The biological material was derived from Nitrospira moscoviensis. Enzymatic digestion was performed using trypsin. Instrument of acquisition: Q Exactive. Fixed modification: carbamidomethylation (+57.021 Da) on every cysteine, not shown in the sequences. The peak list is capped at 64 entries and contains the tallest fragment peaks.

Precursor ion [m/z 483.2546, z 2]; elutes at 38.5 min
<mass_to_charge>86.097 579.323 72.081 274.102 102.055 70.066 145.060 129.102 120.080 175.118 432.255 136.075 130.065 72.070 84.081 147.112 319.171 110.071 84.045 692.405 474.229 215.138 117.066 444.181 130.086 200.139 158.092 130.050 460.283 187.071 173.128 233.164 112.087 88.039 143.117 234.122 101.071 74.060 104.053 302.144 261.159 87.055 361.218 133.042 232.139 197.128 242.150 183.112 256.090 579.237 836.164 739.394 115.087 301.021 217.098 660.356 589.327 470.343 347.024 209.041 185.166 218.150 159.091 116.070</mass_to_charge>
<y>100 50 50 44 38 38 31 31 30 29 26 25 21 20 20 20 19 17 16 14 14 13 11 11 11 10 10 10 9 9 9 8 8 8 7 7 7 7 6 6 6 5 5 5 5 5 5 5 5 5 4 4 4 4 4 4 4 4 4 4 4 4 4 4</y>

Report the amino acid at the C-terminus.
Arginine, R.

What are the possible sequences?
SGEIFLSGR (confidence 0.99)

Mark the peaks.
[(84.045, "immonium E-H2O"), (86.097, "immonium L/I"), (102.055, "immonium E"), (112.087, "immonium R-NH3"), (117.066, "a2"), (120.080, "immonium F"), (145.060, "b2"), (158.092, "y1-NH3"), (175.118, "y1"), (187.071, "internal GE"), (232.139, "y2"), (233.164, "internal IF-CO"), (256.090, "b3-H2O"), (261.159, "internal IF"), (274.102, "b3"), (302.144, "y3-NH3"), (319.171, "y3"), (432.255, "y4"), (579.323, "y5"), (692.405, "y6")]
Probably co-isolated: RDGDWCAEVVSR/3 at m/z 483.89, with y3 361.218, b4 444.181, y4 460.283, y5 589.327